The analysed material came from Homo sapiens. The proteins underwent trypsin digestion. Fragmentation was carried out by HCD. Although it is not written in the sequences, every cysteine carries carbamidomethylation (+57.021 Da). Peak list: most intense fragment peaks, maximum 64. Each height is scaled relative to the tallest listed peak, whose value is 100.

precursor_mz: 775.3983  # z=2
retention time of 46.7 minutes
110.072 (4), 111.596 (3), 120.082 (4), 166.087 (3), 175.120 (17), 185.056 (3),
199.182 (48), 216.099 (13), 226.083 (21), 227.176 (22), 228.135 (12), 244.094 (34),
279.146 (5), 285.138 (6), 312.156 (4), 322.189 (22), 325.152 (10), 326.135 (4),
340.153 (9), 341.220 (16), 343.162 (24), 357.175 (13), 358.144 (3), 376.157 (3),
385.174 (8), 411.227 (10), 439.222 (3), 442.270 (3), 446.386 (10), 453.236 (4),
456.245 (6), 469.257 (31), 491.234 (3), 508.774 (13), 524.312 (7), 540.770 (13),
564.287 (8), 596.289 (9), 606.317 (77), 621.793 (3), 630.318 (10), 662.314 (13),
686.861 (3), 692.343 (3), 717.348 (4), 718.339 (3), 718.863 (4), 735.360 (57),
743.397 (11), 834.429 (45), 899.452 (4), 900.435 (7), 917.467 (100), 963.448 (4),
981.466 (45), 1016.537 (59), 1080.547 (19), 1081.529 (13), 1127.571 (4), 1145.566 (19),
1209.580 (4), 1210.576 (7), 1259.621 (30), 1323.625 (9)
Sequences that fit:
1. LLNEVM[Oxidation]VEHFFR	0.99
Modified residues: oxidation on M6 | Intensity explained: 83% | Protein's organism: Homo sapiens
Matched peaks: y_1 = 175.120, y_2 = 322.189, y_3 = 469.257, y_4 = 606.317, y_5 = 735.360, y_6 = 834.429, y_7 = 981.466, y_7++ = 491.234, y_8++ = 540.770, y_9 = 1209.580, y_10 = 1323.625, y_10++ = 662.314, y_11++ = 718.863, b_2 = 227.176, b_3 = 341.220, y_5-H2O = 717.348, y_5-NH3 = 718.339, y_7-CH4SO = 917.467, y_7-H2O = 963.448, y_8-CH4SO = 1016.537, y_8-CH4SO++ = 508.774, y_9-H2O++ = 596.289, y_10-CH4SO = 1259.621, y_10-CH4SO++ = 630.318, y_11-CH4SO++ = 686.861, b_4-NH3 = 453.236, a_2 = 199.182, parent-CH4SO++ = 743.397, internal-NE-CO = 216.099, internal-NE-H2O = 226.083, internal-LN = 228.135, internal-NE = 244.094, internal-HF = 285.138, internal-NEV-H2O = 325.152, internal-NEV = 343.162, internal-EVM[Oxidation]-H2O = 358.144, internal-EVM[Oxidation] = 376.157, internal-LNEV = 456.245, immonium H = 110.072, immonium F = 120.082